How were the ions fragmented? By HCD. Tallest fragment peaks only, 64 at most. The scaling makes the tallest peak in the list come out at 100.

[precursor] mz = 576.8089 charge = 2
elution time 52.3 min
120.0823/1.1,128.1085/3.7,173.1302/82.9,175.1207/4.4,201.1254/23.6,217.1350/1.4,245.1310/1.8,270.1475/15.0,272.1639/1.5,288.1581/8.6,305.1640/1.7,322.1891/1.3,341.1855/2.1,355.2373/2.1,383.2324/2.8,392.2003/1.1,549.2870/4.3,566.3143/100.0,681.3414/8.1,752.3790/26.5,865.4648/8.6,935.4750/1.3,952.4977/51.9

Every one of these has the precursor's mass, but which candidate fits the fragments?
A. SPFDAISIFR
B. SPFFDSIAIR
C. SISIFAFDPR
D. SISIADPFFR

The answer is D.

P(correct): 0.99
Assigned peaks: 120.0823 = imm. F | 173.1302 = a2 | 175.1207 = y1 | 201.1254 = b2 | 217.1350 = int. PF-CO | 245.1310 = int. PF | 270.1475 = b3-H2O | 272.1639 = int. SIA | 288.1581 = b3 | 305.1640 = y2-NH3 | 322.1891 = y2 | 383.2324 = b4-H2O | 392.2003 = int. PFF | 549.2870 = y4-NH3 | 566.3143 = y4 | 681.3414 = y5 | 752.3790 = y6 | 865.4648 = y7 | 935.4750 = y8-NH3 | 952.4977 = y8